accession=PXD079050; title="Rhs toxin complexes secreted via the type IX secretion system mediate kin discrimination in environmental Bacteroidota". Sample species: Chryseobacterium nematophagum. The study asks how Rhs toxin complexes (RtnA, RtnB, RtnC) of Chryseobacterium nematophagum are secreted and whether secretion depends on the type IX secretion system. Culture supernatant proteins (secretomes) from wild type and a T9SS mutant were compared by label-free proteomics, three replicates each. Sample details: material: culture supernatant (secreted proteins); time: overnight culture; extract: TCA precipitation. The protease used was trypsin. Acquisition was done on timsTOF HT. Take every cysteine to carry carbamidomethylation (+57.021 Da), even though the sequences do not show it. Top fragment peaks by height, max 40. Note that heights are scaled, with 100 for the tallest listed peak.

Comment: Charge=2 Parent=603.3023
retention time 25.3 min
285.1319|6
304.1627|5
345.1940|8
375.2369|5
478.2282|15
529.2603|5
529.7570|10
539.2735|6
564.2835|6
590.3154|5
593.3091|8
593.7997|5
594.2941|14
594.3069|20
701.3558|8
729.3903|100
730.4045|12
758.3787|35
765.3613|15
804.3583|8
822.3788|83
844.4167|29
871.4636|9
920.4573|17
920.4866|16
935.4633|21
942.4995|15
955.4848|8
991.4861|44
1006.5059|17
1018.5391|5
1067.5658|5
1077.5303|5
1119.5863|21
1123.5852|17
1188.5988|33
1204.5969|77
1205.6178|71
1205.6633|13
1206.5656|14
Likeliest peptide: QAALGGDAM(ox)SIR [high]
Modified residues: oxidation on M9
Elemental formula: C48H84N16O18S
Theoretical neutral mass: 1204.5870 Da
Intensity explained: 29%
Measured neutral mass: 1204.590 Da
Order not fixed by the main ion series: G6-D7, A8-M9, S10-R12
Identified fragments:
- y8, 822.3788
- y8-CH4SO, 758.3787
- y9, 935.4633
- y10, 1006.5059
- y7, 765.3613
- y10-CH4SO, 942.4995
- precursor-H2O++, 594.2941
- y9-CH4SO, 871.4636
- y7-CH4SO, 701.3558
- y5, 593.3091
- y11++, 539.2735
- y11, 1077.5303
- y3, 375.2369